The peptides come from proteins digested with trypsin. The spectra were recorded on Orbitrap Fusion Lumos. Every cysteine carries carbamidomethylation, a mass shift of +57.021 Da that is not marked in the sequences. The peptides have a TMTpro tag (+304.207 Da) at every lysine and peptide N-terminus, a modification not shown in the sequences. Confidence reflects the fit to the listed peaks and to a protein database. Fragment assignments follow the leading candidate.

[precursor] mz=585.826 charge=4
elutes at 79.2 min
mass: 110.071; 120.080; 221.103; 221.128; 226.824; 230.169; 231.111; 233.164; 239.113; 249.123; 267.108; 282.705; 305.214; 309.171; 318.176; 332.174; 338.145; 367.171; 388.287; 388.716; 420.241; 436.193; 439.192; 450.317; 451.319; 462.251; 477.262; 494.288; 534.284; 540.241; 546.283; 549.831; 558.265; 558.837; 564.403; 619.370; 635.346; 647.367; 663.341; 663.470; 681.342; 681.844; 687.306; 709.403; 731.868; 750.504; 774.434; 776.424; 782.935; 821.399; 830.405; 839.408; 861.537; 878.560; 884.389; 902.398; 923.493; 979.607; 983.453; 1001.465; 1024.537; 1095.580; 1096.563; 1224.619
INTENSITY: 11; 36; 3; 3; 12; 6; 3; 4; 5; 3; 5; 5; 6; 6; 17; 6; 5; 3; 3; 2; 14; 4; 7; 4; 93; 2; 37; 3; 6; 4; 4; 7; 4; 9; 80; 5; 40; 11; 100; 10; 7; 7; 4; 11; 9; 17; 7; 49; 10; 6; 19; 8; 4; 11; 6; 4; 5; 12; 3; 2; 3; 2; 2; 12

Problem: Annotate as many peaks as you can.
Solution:
mz,ion
451.319,y1
564.403,y2
282.705,y2(2+)
663.470,y3
750.504,y4
878.560,y5
979.607,y6
558.837,y7(2+)
709.403,y10(2+)
782.935,y11(2+)
420.241,b1
477.262,b2
663.341,b3
776.424,b4
923.493,b5
1024.537,b6
1095.580,b7
1224.619,b8
681.342,b9(2+)
731.868,b10(2+)
839.408,b12(2+)
861.537,y5-NH3
549.831,y7-H2O(2+)
830.405,b12-H2O(2+)
635.346,a3
221.103,HT-H2O internal
221.128,FT-CO internal
231.111,FT-H2O internal
239.113,HT internal
249.123,FT internal
267.108,EH internal
338.145,AEH internal
367.171,HTQ internal
439.192,TAEH internal
110.071,H immonium
120.080,F immonium
305.214,tag ion
681.844,b9(2+)+i

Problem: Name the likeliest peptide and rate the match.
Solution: DGWLFTAEHTQSVLK
Match confidence: confident
Alternative assignments: none in contention